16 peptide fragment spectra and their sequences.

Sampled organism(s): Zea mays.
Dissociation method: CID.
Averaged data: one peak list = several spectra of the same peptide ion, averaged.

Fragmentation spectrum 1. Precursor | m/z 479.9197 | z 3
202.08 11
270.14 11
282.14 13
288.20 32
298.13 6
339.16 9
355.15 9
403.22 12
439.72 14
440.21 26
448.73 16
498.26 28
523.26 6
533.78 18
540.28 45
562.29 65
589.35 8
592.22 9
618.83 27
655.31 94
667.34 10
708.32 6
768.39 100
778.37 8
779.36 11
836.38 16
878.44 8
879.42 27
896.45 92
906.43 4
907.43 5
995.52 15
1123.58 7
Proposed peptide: SNLGAVQIDHDLR 0.99
Annotation:
b2: 202.08
y2: 288.20
b3-NH3: 298.13
b4-NH3: 355.15
y3: 403.22
y7-H2O^2: 439.72
y7-NH3^2: 440.21
y7^2: 448.73
y8^2: 498.26
y4-NH3: 523.26
y9^2: 533.78
y4: 540.28
y10^2: 562.29
y11^2: 618.83
y5: 655.31
y12-NH3^2: 667.34
y6: 768.39
y7-H2O: 878.44
y7-NH3: 879.42
y7: 896.45
y8: 995.52
y10: 1123.58

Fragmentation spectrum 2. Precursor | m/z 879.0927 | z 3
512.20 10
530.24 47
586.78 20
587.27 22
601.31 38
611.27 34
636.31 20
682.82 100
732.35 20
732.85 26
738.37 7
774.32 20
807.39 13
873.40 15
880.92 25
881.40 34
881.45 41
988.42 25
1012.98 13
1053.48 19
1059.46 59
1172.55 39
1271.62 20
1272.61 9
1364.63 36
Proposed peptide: SEHSAVYVDALVPDVGGNSHPELDK 0.90
Annotation:
b5: 512.20
b10^2: 530.24
b11^2: 586.78
b11^2 iso1: 587.27
y5: 601.31
b6: 611.27
b12^2: 636.31
y13^2: 682.82
y14^2: 732.35
y14^2 iso1: 732.85
y6: 738.37
b7: 774.32
y7-H2O: 807.39
b8: 873.40
b9: 988.42
y19^2: 1012.98
y10: 1053.48
b10: 1059.46
b11: 1172.55
b12: 1271.62
b12 iso1: 1272.61
y13: 1364.63

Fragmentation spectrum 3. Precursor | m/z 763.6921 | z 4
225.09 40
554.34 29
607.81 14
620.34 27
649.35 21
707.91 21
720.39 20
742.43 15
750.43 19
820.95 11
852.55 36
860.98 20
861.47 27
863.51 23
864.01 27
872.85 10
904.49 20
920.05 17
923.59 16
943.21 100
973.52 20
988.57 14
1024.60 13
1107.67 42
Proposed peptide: SHPDALALSLAHLLLSPAHPSAPIAAVLLR 0.90
Annotation:
b2: 225.09
y11^2: 554.34
b14^2: 720.39
y15^2: 750.43
y8: 852.55
y17^2: 863.51
y17^2 iso1: 864.01
b18^2: 904.49
y18^2: 920.05
y9: 923.59
y28^3: 943.21
y19^2: 988.57
y11: 1107.67

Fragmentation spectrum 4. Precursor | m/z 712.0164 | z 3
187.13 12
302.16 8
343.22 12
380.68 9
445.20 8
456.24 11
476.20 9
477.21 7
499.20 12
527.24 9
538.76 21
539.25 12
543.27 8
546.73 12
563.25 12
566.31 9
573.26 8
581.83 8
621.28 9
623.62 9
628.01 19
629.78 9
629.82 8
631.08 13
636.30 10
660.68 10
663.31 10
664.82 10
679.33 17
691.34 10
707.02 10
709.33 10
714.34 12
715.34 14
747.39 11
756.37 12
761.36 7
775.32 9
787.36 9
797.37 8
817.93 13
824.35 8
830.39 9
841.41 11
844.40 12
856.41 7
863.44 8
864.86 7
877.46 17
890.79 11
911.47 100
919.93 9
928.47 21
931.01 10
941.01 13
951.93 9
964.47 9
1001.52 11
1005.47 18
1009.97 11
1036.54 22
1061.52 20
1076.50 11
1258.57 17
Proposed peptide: TIAEQFSVEAM(ox)PTFLFMR 0.90
Annotation:
a2: 187.13
y7^2: 456.24
internal AEQF: 476.20
internal FLFM: 539.25
b5: 543.27
y4: 566.31
y10-NH3^2: 621.28
y10^2: 629.78
y11^2: 679.33
y12-NH3^2: 714.34
y13-H2O^2: 787.36
y6-NH3: 797.37
y7: 911.47
y16-NH3^2: 951.93
b9: 1005.47
b10: 1076.50
y10: 1258.57

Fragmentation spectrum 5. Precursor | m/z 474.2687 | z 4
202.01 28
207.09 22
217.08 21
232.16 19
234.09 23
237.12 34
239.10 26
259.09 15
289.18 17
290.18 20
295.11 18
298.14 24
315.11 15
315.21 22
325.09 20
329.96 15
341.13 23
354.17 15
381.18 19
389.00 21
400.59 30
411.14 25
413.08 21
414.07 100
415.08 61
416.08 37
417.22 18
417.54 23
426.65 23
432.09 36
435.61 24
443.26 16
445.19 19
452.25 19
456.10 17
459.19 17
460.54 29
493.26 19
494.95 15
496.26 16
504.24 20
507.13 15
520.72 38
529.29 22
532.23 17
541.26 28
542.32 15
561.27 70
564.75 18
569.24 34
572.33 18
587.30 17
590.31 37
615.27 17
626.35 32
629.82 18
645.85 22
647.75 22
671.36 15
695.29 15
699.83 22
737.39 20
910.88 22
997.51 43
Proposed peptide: SKAEIPIEEILEVAQPK 0.90
Annotation:
y4: 443.26
b5: 529.29
y5: 542.32
b6: 626.35
y6: 671.36
b9: 997.51

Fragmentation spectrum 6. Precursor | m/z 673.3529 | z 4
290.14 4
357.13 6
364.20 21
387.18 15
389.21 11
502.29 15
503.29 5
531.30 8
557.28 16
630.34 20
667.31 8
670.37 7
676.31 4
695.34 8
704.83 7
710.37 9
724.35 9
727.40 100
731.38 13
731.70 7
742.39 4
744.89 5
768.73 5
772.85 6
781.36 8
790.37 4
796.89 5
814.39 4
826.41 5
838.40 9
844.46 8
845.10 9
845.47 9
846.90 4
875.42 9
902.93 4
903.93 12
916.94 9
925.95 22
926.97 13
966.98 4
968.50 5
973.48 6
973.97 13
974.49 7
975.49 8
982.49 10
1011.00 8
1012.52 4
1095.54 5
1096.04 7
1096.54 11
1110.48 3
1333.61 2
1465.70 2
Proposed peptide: SALDLGLADAIYHHGGSATLPQIVDR 0.90
Annotation:
y2: 290.14
y6^2: 364.20
b4: 387.18
y3: 389.21
y4: 502.29
b6: 557.28
y5: 630.34
b7: 670.37
y6-NH3: 710.37
y6: 727.40
y22^3: 768.73
b9-H2O: 838.40
b18^2: 875.42
b19-H2O^2: 916.94
b19^2: 925.95
y18-NH3^2: 966.98
b20-H2O^2: 973.48
y18^2: 975.49
b20^2: 982.49
y19^2: 1011.00
y21^2: 1096.04
y21^2 iso1: 1096.54

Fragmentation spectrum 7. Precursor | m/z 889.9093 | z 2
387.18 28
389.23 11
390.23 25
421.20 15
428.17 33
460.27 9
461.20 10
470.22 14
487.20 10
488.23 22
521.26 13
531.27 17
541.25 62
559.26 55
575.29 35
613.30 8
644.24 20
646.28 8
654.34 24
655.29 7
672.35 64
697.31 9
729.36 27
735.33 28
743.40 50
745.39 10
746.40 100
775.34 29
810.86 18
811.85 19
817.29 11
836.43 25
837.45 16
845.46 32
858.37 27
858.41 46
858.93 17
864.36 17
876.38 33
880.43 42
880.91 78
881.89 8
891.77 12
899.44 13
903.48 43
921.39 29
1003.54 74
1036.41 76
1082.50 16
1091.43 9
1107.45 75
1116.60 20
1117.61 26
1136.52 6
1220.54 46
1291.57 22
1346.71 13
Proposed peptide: SAIDTALADGEC(cam)N(deam)ALEK 0.99
Annotation:
b4: 387.18
y3: 389.23
y4: 460.27
y8^2: 461.20
b5-H2O: 470.22
b5: 488.23
a6: 531.27
b6-H2O: 541.25
b6: 559.26
y5: 575.29
y12^2: 646.28
b7-H2O: 654.34
b7: 672.35
y6: 735.33
b8: 743.40
y15^2: 810.86
b9: 858.41
y7: 864.36
y8: 921.39
y9: 1036.41
y10: 1107.45
y11: 1220.54
y12: 1291.57

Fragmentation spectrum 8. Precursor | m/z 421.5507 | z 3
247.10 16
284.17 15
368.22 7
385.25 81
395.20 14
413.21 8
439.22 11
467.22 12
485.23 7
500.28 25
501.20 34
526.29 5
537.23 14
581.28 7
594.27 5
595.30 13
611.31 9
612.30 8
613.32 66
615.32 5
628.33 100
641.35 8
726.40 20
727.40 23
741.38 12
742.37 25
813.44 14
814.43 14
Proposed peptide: QYGTSLSLEHK 0.99
Annotation:
y2: 284.17
y3-H2O: 395.20
y3: 413.21
internal SLEH: 467.22
y4: 526.29
b5: 537.23
y5-H2O: 595.30
y5: 613.32
y6: 726.40
y7: 813.44
y7 iso1: 814.43

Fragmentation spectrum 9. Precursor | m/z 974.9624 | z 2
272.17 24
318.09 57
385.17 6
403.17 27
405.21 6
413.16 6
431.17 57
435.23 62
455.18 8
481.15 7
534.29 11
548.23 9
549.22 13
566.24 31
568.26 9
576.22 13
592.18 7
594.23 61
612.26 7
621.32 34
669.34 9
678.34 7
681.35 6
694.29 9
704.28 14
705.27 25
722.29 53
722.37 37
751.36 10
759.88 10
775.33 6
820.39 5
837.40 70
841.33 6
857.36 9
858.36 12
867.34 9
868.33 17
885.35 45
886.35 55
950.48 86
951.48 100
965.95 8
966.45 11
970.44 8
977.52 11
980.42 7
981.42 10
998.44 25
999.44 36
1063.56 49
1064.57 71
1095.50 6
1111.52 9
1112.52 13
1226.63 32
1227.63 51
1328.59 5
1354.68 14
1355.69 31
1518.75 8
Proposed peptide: SDDLYQ(deam)YILDTSVYPR 0.99
Annotation:
y2: 272.17
b3: 318.09
a4: 403.17
b4-H2O: 413.16
b4: 431.17
y3: 435.23
y4: 534.29
a5: 566.24
b5-H2O: 576.22
b5: 594.23
y5: 621.32
y11-H2O^2: 669.34
y11^2: 678.34
b6-H2O: 705.27
y6: 722.37
y12-NH3^2: 751.36
y12^2: 759.88
y7-NH3: 820.39
y7: 837.40
b7-H2O: 868.33
b7: 886.35
y8: 950.48
y8 iso1: 951.48
p-H2O^2: 965.95
p-NH3^2: 966.45
b8-H2O: 981.42
b8: 999.44
y9: 1063.56
b9-NH3: 1095.50
b9: 1112.52
y10: 1226.63
b11: 1328.59
y11: 1355.69
y12: 1518.75

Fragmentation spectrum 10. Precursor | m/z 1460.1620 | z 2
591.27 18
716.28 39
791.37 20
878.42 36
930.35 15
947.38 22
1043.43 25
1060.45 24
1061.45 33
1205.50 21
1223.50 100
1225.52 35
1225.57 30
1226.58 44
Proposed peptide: SSYSQYGSSIYPSSSLPSYSSIDDVSR 0.90
Annotation:
y5: 591.27
b6: 716.28
y7: 791.37
y8: 878.42
b9-NH3: 930.35
b9: 947.38
b10-NH3: 1043.43
b10: 1060.45
b11-H2O: 1205.50
b11: 1223.50
y11: 1225.57
y11 iso1: 1226.58

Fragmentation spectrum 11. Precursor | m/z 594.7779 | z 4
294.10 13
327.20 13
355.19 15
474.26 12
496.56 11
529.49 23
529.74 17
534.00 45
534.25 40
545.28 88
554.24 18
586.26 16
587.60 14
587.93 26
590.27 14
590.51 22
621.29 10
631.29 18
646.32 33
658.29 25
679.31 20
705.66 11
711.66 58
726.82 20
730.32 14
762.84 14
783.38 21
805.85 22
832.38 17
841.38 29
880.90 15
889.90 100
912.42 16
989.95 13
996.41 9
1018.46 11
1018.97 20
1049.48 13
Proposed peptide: (ac)-SNPGSLPASAHHEHEHTPLC(cam)R 0.99
Annotation:
internal PGSL: 355.19
y19^4: 534.00
y19^4 iso1: 534.25
y4: 545.28
p-H2O^4: 590.27
p-NH3^4: 590.51
y16^3: 631.29
y5: 646.32
y10^2: 658.29
y18^3: 679.31
y19^3: 711.66
y11^2: 726.82
y6: 783.38
y13^2: 805.85
y14^2: 841.38
y15-H2O^2: 880.90
y15^2: 889.90
y7: 912.42
y17^2: 989.95
y18^2: 1018.46
y18^2 iso1: 1018.97
y8: 1049.48

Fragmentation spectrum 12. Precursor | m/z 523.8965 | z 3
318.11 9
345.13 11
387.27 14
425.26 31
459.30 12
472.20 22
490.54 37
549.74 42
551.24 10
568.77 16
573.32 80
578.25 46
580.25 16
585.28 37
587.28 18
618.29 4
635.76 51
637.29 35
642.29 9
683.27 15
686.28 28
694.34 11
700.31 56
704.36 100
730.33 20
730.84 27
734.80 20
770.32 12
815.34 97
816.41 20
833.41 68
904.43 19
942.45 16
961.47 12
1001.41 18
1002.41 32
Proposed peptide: TPTN(deam)GPWDDC(cam)IHR 0.99
Annotation:
y3: 425.26
b5: 472.20
y8^2: 549.74
b6-H2O: 551.24
y9^2: 578.25
y4: 585.28
y10^2: 635.76
y5-NH3: 683.27
y11^2: 686.28
y5: 700.31
y12^2: 734.80
y6: 815.34
y7: 1001.41

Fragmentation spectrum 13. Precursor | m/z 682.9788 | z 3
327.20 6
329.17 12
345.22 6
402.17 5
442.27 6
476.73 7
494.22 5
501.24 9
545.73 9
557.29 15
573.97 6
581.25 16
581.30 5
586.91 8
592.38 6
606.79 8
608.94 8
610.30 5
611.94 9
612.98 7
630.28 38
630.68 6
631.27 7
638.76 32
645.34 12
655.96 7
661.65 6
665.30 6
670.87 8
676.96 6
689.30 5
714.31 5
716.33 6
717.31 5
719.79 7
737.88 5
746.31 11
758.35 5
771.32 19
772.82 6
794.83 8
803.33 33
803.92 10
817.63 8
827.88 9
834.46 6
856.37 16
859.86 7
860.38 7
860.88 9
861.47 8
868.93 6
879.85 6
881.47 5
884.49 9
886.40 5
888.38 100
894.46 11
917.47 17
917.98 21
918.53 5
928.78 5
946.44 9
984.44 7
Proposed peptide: SALGLDDVDAANM(ox)HM(ox)EIGR 0.99
Annotation:
y3-H2O: 327.20
b4: 329.17
y3: 345.22
b5: 442.27
y9^2: 545.73
b6: 557.29
y10^2: 581.25
y17^3: 630.28
y11^2: 638.76
p-CH4SO^3: 661.65
p-H2O^3: 676.96
y6: 758.35
y14-CH4SO^2: 771.32
y14-NH3^2: 794.83
y14^2: 803.33
y15-CH4SO^2: 827.88
y16-CH4SO^2: 856.37
y15^2: 859.86
y16-NH3^2: 879.85
b9: 886.40
y16^2: 888.38

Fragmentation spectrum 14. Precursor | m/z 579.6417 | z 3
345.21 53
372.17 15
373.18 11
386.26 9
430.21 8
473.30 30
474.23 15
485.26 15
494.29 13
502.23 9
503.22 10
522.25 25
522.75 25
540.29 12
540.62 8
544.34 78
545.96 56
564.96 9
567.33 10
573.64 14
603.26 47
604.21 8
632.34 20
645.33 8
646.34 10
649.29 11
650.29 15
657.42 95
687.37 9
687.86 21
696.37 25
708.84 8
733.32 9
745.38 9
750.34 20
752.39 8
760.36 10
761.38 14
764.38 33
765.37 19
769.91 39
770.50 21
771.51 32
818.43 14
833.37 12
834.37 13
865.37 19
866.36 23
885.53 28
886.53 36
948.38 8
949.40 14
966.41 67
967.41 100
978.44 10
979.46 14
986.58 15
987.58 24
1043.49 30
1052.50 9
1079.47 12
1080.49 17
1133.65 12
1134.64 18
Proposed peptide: TPFQ(deam)EFTDLLAKPTK 0.99
Annotation:
y3: 345.21
y4: 473.30
y5: 544.34
y14^3: 545.96
y10^2: 567.33
p-H2O^3: 573.64
y6: 657.42
y12-H2O^2: 687.37
b12-H2O^2: 687.86
y12^2: 696.37
b6-H2O: 733.32
b13^2: 745.38
y13-NH3^2: 761.38
y13^2: 769.91
y7: 770.50
y14^2: 818.43
b7-H2O: 834.37
y8: 885.53
b8-H2O: 949.40
b8: 967.41
y9: 986.58
b9: 1080.49
y10: 1133.65

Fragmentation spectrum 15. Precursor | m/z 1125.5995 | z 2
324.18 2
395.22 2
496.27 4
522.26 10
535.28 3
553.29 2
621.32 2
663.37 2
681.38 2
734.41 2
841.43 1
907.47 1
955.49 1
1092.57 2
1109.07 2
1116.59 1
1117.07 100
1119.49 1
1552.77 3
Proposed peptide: QLVATGKPESFGGPFLVPSYR 0.90
Annotation:
b3-NH3: 324.18
b4-NH3: 395.22
b5-NH3: 496.27
y4: 522.26
b6-NH3: 553.29
y5: 621.32
b7-NH3: 681.38
y6: 734.41
b9-NH3: 907.47
y18^2: 955.49
y10: 1092.57
p-H2O^2: 1116.59
p-NH3^2: 1117.07
y14: 1552.77

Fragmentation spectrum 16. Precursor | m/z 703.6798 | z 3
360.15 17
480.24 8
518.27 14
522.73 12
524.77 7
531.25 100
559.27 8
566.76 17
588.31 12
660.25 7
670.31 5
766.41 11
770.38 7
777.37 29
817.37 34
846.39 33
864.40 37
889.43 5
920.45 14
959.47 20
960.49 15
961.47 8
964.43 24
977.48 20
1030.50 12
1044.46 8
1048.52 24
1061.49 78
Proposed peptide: SN(deam)GVISFASIAPFDNADVQR 0.90
Annotation:
internal PFD: 360.15
y9-NH3^2: 522.73
y9^2: 531.25
b6: 559.27
y10^2: 566.76
y5: 588.31
internal PFDNAD: 660.25
b8: 777.37
y7: 817.37
b9-H2O: 846.39
b9: 864.40
b10-H2O: 959.47
y8: 964.43
b10: 977.48
b11-H2O: 1030.50
y9-NH3: 1044.46
b11: 1048.52
y9: 1061.49